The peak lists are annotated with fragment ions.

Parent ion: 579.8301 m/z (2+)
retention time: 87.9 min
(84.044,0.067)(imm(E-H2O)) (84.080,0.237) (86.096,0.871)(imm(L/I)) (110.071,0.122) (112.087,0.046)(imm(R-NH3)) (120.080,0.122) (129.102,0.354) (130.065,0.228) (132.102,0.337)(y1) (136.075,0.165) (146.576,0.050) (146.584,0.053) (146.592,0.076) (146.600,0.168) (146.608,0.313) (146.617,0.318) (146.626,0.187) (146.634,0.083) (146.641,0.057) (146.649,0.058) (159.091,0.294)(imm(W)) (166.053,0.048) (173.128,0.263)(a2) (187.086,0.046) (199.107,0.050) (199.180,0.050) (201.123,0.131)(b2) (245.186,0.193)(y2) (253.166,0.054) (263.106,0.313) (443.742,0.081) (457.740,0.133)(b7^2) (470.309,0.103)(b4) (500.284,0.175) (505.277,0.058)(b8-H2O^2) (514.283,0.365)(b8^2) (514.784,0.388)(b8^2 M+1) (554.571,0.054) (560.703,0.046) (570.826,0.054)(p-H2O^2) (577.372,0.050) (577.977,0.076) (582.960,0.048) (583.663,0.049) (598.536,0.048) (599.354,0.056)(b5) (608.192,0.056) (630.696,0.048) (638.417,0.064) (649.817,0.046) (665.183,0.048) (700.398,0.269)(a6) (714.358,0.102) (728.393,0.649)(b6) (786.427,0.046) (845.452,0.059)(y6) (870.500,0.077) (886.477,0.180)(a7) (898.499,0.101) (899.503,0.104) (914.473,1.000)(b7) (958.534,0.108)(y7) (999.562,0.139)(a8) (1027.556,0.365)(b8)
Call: SLIREEWLL
Confidence: 99%
Lower-ranked matches: none
Mods: none
Bond coverage: 7 of 8
Order taken from the database: S1-L2

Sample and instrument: Organism(s): Homo sapiens. Sample details: run type: fraction series; strain: SK-N-MC expressing HLA-A*02:01; material: cells; health: Ewing sarcoma; treatment: interferon gamma; dose: 100 IU/mL; time: 24 h; extract: HLA class I peptides (bb7.2 immunoprecipitation); fraction: 7. No digest: the peptides were measured without adding a protease. Mass spectrometer Orbitrap Fusion, fragmentation HCD.